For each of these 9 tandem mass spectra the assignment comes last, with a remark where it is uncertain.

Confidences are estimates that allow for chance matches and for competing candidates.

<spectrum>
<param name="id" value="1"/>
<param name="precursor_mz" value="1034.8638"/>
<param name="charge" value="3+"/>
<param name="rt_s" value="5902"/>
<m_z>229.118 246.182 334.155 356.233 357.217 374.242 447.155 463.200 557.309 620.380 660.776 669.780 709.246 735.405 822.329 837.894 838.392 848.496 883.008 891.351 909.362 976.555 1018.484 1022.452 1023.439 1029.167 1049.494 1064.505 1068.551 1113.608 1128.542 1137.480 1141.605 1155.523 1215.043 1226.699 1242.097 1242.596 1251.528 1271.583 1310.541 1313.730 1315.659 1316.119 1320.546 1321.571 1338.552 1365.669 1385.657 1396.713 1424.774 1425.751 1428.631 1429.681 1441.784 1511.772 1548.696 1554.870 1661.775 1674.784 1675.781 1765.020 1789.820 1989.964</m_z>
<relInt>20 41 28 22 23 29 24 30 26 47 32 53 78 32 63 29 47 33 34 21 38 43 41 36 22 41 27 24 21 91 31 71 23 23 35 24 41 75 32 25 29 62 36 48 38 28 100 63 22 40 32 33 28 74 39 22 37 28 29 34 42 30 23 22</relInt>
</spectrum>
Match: M(ox)TTD(-h2o)FDLSLDNSPLLQSIHQLDFVQVK (25%) or M(ox)TTDFD(-h2o)LSLDNSPLLQSIHQLDFVQVK (25%) or M(ox)T(-h2o)TDFDLSLDNSPLLQSIHQLDFVQVK (20%) or M(ox)TT(-h2o)DFDLSLDNSPLLQSIHQLDFVQVK (20%)
The peaks do not settle the modification site.
Precursor neutral mass: 3101.570 Da
What each peak is (best match):
1338.552	b12
1113.608	y9
709.246	b6
1242.596	b22^2 13C
1137.480	b10
822.329	b7
1313.730	y11
620.380	y5
976.555	y8
1242.097	b22^2
1029.167	precursor-NH3^3
246.182	y2
1441.784	y12
1320.546	b12-H2O
909.362	b8
1548.696	b14
1022.452	b9
883.008	y15^2
848.496	y7
1424.774	y12-NH3
1251.528	b11
735.405	y6
1765.020	y15
1661.775	b15
374.242	y3
1554.870	y13
557.309	y9^2
1226.699	y10
447.155	b4
357.217	y3-NH3
1789.820	b16
1989.964	b18
356.233	y3-H2O
891.351	b8-H2O
229.118	DL internal

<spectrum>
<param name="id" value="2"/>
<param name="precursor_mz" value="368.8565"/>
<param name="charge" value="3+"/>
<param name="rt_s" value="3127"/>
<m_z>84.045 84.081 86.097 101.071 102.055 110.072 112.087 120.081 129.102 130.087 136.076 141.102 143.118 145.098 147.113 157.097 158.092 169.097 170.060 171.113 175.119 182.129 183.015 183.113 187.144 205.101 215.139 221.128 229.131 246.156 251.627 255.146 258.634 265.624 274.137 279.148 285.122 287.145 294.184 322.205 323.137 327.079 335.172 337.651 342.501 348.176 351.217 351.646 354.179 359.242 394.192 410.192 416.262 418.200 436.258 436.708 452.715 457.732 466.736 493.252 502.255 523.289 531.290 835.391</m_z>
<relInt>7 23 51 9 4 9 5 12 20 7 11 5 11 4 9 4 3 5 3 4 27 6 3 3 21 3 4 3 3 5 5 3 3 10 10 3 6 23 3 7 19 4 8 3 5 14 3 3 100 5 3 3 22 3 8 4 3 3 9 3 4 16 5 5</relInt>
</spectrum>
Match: TALIHDGLAR with a potassium ion in place of a proton (+37.956 Da); the site is not settled (90%)
Precursor neutral mass: 1103.548 Da
What each peak is:
86.097	imm L/I
175.119	y1
416.262	y4
466.736	y8^2
110.072	imm H
335.172	y9^3
285.122	y5^2
246.156	y2
112.087	imm R-NH3
359.242	y3
502.255	y9^2
145.098	a2
457.732	y8-H2O^2
158.092	y1-NH3
410.192	y7^2
493.252	y9-H2O^2
229.131	y2-NH3

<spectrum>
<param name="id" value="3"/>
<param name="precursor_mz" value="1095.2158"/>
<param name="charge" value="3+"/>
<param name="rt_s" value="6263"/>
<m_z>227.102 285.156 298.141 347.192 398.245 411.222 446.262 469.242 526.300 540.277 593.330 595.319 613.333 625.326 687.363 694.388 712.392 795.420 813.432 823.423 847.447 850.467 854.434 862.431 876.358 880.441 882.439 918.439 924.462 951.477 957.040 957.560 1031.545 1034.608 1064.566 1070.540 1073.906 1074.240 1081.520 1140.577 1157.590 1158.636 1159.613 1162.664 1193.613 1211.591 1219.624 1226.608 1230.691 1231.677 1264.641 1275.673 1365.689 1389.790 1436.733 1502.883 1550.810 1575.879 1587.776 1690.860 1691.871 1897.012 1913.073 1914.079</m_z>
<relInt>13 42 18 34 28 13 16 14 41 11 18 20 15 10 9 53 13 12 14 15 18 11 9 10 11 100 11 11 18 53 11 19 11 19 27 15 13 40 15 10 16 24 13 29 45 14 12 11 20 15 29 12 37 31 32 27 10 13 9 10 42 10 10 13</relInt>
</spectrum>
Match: (cam)-LNLQSVTEQSSLDDFLATAELAGTEFVAEK (75%) or another sequence or form (25%)
Precursor neutral mass: 3282.626 Da
What each peak is:
880.441	y8
951.477	y9
694.388	b6-H2O
1193.613	y11
285.156	b2
526.300	b4
1365.689	y13
347.192	y3
1436.733	y14
1264.641	y12
398.245	b3
1064.566	y10
595.319	b5-H2O
593.330	y5
1157.590	b10
446.262	y4
823.423	y7
613.333	b5
1070.540	b9
712.392	b6
1226.608	b11-H2O
862.431	y8-H2O
1587.776	b14

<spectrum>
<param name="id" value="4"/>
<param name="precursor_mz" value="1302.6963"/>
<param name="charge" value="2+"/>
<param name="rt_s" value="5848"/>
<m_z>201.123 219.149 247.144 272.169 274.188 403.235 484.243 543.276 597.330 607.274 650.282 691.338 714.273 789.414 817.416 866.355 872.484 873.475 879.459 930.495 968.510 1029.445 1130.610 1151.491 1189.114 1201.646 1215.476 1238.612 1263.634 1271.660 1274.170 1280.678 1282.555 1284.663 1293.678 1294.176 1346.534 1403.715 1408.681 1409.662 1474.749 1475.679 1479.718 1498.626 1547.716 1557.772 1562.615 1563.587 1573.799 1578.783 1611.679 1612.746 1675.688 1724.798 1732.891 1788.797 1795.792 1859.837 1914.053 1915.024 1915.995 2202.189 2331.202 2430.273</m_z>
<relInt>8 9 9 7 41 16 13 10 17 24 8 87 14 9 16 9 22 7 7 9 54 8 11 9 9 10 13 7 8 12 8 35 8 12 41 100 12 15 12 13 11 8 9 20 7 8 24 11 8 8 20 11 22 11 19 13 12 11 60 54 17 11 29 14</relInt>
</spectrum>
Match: INNVIDNLIVAPGTFEVQIEEVR and a sodium ion in place of a proton (+21.982 Da), position not fixed by the fragments (30%) or another sequence or form (70%)
Precursor neutral mass: 2603.378 Da
What each peak is:
1294.176	precursor-NH3^2
691.338	b6
1914.053	y17
1293.678	precursor-H2O^2
274.188	y2
1280.678	b12-H2O
2331.202	b21
872.484	y7
1732.891	b16
403.235	y3
1403.715	y12
2430.273	b22
1130.610	b10
1474.749	y13
1201.646	b11
1189.114	y21^2
1573.799	y14

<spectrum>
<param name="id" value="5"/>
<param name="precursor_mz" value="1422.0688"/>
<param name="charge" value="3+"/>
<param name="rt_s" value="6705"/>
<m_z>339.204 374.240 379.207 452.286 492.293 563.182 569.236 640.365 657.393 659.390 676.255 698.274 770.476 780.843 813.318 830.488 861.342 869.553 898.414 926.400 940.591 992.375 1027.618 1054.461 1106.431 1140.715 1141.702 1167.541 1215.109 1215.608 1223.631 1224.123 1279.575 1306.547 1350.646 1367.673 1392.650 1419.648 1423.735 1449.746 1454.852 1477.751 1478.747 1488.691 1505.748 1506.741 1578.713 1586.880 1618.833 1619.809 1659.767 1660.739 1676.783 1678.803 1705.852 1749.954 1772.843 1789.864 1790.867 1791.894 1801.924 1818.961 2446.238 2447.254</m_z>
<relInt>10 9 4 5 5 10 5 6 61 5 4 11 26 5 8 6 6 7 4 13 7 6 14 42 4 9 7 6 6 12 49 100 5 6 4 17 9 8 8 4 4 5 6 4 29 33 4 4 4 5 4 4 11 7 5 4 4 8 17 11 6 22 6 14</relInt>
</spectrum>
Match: SLLPADC(triox)QIHLQPQLIPPNMEEYMNSLLSAVLPSVLNK (30%) or another sequence or form (70%)
Precursor neutral mass: 4263.185 Da
What each peak is:
1224.123	y22^2 13C
657.393	y6
1223.631	y22^2
770.476	y7
1818.961	b16
1367.673	b12
2447.254	y22 13C
1027.618	y10
1215.608	y22-NH3^2 13C
563.182	PADC(triox)Q internal
339.204	LQP internal
374.240	y3
1140.715	y11
869.553	y8
940.591	y9
1215.109	y22-NH3^2
640.365	y6-NH3
1801.924	b16-NH3
2446.238	y22
569.236	PPNME internal
452.286	PQLI internal
1705.852	b15
492.293	QIHL internal
1454.852	y14
1749.954	y31-H2O^2
379.207	QIH internal
1350.646	b12-NH3

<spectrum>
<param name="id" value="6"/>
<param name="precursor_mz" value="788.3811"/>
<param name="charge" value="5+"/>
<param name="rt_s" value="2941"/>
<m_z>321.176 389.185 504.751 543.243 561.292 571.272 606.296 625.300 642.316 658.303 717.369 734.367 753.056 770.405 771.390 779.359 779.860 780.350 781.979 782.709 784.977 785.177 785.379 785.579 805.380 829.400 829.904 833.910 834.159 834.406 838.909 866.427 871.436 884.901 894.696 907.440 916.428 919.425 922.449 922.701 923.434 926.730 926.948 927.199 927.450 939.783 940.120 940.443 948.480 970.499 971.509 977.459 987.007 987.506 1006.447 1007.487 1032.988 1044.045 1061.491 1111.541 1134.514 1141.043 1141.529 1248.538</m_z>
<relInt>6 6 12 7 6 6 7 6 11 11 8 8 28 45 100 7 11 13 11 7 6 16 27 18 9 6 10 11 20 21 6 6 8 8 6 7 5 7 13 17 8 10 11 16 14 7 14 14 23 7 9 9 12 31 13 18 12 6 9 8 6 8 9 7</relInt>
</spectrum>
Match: SFENKPPAHIAASH(cam)LSEPAKPAHSQNQSNFSSYSSK (25%) or SFENKPPAHIAASHLSE(cam)PAKPAHSQNQSNFSSYSSK (5%) or another sequence or form (70%)
The peaks do not settle the modification site.
Precursor neutral mass: 3936.869 Da
What each peak is (best match):
785.379	precursor-NH3^5 13C2
785.579	precursor-NH3^5 13C3
785.177	precursor-NH3^5 13C
940.120	y26^3 13C
940.443	y17-NH3^2
1006.447	y9
1032.988	y19^2
504.751	b9^2
658.303	y6
977.459	y27^3
805.380	y7
1111.541	y31^3
1141.043	y21^2
871.436	b8
884.901	y16^2
919.425	y8
939.783	y26^3
1248.538	y11
606.296	b5
625.300	b17^3
321.176	y3
571.272	y5
561.292	b10^2
784.977	precursor-NH3^5
1134.514	y10

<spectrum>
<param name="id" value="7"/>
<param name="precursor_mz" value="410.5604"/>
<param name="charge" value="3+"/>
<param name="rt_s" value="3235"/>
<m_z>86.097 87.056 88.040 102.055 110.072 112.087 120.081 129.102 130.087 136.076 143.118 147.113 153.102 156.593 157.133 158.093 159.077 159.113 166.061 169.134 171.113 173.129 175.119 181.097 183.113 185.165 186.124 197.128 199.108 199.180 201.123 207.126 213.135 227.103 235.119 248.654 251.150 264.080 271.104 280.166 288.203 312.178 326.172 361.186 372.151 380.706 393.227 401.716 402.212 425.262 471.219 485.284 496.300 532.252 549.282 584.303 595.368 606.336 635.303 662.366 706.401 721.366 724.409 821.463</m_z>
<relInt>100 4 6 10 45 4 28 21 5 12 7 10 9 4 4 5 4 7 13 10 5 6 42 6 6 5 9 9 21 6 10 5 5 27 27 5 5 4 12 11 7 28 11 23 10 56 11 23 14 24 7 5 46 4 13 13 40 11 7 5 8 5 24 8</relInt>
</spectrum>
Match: TPVE(-h2o)PEVAIHR (70%) or T(-h2o)PVEPEVAIHR (15%) or another sequence or form (15%)
The peaks do not settle the modification site.
Precursor neutral mass: 1228.659 Da
What each peak is (best match):
86.097	imm L/I
496.300	y4
110.072	imm H
175.119	y1
595.368	y5
312.178	y2
227.103	PE internal
724.409	y6
425.262	y3
199.108	b2
326.172	PEV internal
280.166	b3-H2O
102.055	imm E
169.134	PV-CO internal
197.128	PV internal
706.401	y6-H2O
821.463	y7
635.303	b6
181.097	b2-H2O
158.093	y1-NH3
171.113	a2
213.135	y3^2
251.150	IH internal
248.654	y4^2
156.593	y2^2
112.087	imm R-NH3

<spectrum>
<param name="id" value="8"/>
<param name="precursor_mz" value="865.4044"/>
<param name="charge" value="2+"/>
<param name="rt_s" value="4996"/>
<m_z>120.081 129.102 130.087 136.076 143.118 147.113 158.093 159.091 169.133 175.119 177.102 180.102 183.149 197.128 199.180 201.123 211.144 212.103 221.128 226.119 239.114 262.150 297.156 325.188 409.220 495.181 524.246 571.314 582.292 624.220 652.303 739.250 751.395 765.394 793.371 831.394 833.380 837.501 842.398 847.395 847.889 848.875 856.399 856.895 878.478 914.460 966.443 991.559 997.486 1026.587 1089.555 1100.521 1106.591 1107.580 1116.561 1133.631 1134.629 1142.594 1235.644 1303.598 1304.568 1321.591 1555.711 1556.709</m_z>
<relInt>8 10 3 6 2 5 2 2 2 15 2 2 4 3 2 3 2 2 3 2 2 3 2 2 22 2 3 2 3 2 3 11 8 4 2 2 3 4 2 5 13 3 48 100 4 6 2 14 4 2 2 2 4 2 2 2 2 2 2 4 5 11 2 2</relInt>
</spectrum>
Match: QQSEEDLLLQDFSR with a sodium ion in place of a proton (+21.982 Da) (unlocalised) (90%)
Precursor neutral mass: 1728.794 Da
What each peak is:
856.895	precursor-NH3^2
856.399	precursor-H2O^2
409.220	y3
175.119	y1
991.559	y8
739.250	b6
1321.591	b11
120.081	imm F
1304.568	b11-NH3
765.394	y6
878.478	y7
1303.598	b11-H2O
1106.591	y9
262.150	y2
652.303	y5
524.246	y4
1235.644	y10
239.114	b2-H2O
495.181	b4
624.220	b5
1556.709	b13 13C
1089.555	y9-NH3
158.093	y1-NH3
1555.711	b13

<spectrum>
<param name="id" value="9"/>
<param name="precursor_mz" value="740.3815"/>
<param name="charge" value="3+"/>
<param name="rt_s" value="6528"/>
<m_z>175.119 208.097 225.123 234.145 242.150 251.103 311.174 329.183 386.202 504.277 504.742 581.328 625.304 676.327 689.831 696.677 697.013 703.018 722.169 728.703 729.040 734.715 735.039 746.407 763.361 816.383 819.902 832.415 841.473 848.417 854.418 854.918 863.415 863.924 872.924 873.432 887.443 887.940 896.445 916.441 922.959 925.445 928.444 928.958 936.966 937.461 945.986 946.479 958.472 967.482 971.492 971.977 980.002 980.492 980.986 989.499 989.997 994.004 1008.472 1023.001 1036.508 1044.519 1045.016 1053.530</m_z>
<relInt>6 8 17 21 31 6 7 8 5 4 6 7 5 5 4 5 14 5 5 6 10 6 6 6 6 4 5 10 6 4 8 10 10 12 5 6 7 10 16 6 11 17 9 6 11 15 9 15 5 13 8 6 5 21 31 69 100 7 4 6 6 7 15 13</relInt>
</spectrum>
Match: unidentified
Precursor neutral mass: 2218.123 Da

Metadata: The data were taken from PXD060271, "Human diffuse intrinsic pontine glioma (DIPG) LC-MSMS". The specimen is from Homo sapiens. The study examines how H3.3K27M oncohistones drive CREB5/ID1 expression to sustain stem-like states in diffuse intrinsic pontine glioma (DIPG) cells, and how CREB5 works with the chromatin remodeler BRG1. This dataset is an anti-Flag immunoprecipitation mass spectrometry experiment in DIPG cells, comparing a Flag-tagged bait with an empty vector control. The digestion used trypsin. Fragmentation was carried out by HCD, with Q Exactive HF as the instrument.